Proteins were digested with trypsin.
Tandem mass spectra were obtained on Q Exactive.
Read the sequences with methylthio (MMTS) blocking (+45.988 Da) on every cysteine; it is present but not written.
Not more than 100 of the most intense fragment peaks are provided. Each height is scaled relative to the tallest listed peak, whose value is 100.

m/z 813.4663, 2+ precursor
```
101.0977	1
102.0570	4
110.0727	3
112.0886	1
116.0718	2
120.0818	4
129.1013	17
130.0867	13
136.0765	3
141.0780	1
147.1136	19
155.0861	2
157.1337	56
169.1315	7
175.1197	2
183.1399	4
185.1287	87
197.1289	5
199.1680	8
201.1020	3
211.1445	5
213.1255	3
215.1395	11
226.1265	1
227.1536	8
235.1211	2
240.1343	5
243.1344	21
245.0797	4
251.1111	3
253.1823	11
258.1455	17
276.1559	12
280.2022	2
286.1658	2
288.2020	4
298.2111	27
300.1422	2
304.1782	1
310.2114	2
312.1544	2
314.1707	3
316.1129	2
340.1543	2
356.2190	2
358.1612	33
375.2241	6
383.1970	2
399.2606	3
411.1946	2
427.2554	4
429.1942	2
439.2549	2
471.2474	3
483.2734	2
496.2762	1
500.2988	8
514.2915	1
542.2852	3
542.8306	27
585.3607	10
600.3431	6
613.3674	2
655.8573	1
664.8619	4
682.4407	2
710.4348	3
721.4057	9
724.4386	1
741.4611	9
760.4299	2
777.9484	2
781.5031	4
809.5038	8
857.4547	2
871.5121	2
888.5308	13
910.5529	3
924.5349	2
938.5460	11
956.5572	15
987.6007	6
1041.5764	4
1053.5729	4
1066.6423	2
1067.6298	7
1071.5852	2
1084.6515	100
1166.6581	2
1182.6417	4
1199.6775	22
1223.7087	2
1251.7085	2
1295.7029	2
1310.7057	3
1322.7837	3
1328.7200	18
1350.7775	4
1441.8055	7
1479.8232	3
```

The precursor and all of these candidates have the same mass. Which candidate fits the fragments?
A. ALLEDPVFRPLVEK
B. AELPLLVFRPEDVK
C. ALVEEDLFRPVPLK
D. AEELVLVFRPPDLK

Answer: A

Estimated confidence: 0.99
Ion assignments:
147.11 y(1) +K
276.16 y(2) +E
375.22 y(3) +V
585.36 y(5) +PL
741.46 y(6) +R
888.53 y(7) +F
987.60 y(8) +V
1084.65 y(9) +P
542.83 y(9)++
1199.68 y(10) +D
600.34 y(10)++
1328.72 y(11) +E
664.86 y(11)++
1441.81 y(12) +L
721.41 y(12)++
777.95 y(13)++ +L
185.13 b(2) +AL
298.21 b(3) +L
427.26 b(4) +E
542.29 b(5) +D
1041.58 b(9)
1251.71 b(11) +PL
1350.78 b(12) +V
1479.82 b(13) +E
129.10 y(1)-H2O
130.09 y(1)-NH3
258.15 y(2)-H2O
724.44 y(6)-NH3
871.51 y(7)-NH3
1066.64 y(9)-H2O
1067.63 y(9)-NH3
1182.64 y(10)-NH3
1310.71 y(11)-H2O
655.86 y(11)-H2O++
280.20 b(3)-H2O
157.13 a(2)
399.26 a(4)
1223.71 a(11)
1322.78 a(12)
197.13 int(PV)
211.14 int(PL)
215.14 int(LE-CO)
243.13 int(LE)
304.18 int(FR)
310.21 int(PLV)
312.15 int(DPV)
356.22 int(LLE)
358.16 int(LED)
439.25 int(PLVE)
471.25 int(LLED)
500.30 int(PVFR)
710.43 int(PVFRPL)
112.09 imm. R-NH3
120.08 imm. F